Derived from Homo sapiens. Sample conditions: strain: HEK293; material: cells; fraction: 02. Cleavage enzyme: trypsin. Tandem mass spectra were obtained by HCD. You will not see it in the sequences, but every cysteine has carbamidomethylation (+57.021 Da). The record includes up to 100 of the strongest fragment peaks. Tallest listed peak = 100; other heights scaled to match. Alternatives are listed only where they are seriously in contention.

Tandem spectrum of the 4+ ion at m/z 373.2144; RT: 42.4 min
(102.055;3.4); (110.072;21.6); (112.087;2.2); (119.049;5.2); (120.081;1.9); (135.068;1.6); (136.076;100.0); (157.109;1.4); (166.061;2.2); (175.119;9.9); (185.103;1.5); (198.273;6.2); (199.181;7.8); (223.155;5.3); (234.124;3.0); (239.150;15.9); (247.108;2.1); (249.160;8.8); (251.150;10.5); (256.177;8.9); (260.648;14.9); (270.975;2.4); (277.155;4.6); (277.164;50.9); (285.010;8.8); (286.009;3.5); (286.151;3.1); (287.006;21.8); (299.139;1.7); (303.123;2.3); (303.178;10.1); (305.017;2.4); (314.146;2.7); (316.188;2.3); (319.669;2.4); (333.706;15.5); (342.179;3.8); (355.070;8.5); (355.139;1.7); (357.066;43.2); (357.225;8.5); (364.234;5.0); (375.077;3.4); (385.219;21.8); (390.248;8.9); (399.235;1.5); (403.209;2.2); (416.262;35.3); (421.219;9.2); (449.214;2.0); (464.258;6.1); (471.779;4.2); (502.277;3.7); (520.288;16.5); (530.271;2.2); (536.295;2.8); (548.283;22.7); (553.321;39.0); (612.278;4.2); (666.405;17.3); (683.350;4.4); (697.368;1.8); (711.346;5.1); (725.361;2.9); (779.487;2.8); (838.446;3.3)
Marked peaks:
175.119	y1
303.178	y2
416.262	y3
553.321	y4
277.164	y4(2+)
666.405	y5
333.706	y5(2+)
779.487	y6
390.248	y6(2+)
471.779	y7(2+)
464.258	y10(3+)
256.177	b2
385.219	b3
548.283	b4
711.346	b5
157.109	y1-18
286.151	y2-17
399.235	y3-17
536.295	y4-17
239.150	b2-17
120.081	b2-17(2+)
530.271	b4-18
357.225	a3
520.288	a4
683.350	a5
223.155	int LH-28
249.160	int YL-28
251.150	int LH
277.155	int YL
364.234	int LLH
449.214	int REY
612.278	int REYY
102.055	imm. E
110.072	imm. H
112.087	imm. R-17
136.076	imm. Y
Proposed peptide: VREYYLLHLQR (near certain, 99%)
PTMs: none; Chemical formula: C69H108N20O17; Theoretical neutral mass: 1488.8201 Da; Backbone bonds with an ion: 10 of 10; Measured neutral mass: 1488.828 Da; Order not fixed by the main ion series: none